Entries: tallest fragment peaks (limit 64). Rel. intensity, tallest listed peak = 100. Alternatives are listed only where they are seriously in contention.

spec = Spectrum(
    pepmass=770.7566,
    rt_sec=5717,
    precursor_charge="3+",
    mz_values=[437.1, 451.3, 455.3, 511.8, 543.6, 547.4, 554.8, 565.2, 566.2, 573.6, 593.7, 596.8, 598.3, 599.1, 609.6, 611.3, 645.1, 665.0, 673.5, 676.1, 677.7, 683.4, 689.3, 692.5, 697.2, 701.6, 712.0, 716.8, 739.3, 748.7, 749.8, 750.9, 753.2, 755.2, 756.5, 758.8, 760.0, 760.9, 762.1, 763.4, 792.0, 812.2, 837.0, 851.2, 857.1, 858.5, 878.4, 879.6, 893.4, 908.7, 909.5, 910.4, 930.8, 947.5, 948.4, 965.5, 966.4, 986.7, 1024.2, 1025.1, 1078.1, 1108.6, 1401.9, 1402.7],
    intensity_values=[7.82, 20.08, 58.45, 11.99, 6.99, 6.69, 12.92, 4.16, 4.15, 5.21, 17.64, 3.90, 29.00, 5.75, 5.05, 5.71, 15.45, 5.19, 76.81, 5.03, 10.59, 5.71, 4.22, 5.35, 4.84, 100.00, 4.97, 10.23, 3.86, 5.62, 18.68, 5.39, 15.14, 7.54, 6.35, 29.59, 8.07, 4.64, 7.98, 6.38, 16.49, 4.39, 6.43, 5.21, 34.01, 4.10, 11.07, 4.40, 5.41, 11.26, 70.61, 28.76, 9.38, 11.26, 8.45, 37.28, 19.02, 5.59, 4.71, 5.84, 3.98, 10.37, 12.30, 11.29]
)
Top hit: [TMTpro]-IEPFSSPPELPDVM[Oxidation]K[TMTpro] 0.99
PTMs: a TMTpro tag on the N-terminus, oxidation on M14 and a TMTpro tag on K15 | Chemical formula: C93[13C]14H170N18[15N]4O31S | Monoisotopic mass: 2309.2474 Da | Precursor mass error: +0.2 ppm | Share of listed intensity explained: 66% | Backbone bonds with an ion: 8 of 14 | Source protein: Elongin-B (Elob, P62869) | Location: 90-104 | Species: Mus musculus | Precursor neutral mass: 2309.248 Da | Stretches of unproven order: I1-E2, P3-S5, P7-E9, D12-V13
Fragment matches: 451.3: y1 | 598.3: y2 | 909.5: y5 | 455.3: y5^2+ | 511.8: y6^2+ | 673.5: y9^2+ | 716.8: y10^2+ | 547.4: b2 | 878.4: b5 | 965.5: b6 | 645.1: b9^2+ | 1401.9: b10 | 701.6: b10^2+ | 749.8: b11^2+ | 857.1: b13^2+ | 930.8: b14^2+ | 692.5: b10-H2O^2+ | 947.5: b6-H2O or y14^2+ | 599.1: y2 isotope | 879.6: b5 isotope | 910.4: y5 isotope | 966.4: b6 isotope | 1402.7: b10 isotope

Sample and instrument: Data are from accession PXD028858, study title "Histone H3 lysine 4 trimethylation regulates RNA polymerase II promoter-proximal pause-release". Sample from Mus musculus. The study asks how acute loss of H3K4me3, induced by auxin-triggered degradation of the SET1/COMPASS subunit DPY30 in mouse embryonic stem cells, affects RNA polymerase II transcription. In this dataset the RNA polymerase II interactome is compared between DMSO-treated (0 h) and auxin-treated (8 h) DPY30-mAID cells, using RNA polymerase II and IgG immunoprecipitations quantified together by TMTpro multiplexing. Cell lysates immunoprecipitated with anti-RNAPII (8WG16) or IgG, on-bead trypsin/LysC digestion, TMTpro labelling, pooled, high-pH reversed-phase fractionation into 4 fractions plus unfractionated; nanoAcquity LC on Orbitrap Fusion Lumos. Sample conditions: strain: E14 embryonic stem cells, DPY30-mAID; material: cells; extract: immunoprecipitate; mixed conditions: vehicle (DMSO) 0 h and auxin 8 h; anti-RNA polymerase II and IgG control pull-downs. Digestion: trypsin. Fragmentation by CID; spectra measured on Orbitrap Fusion Lumos. Fragment m/z values are accurate only to about 0.5.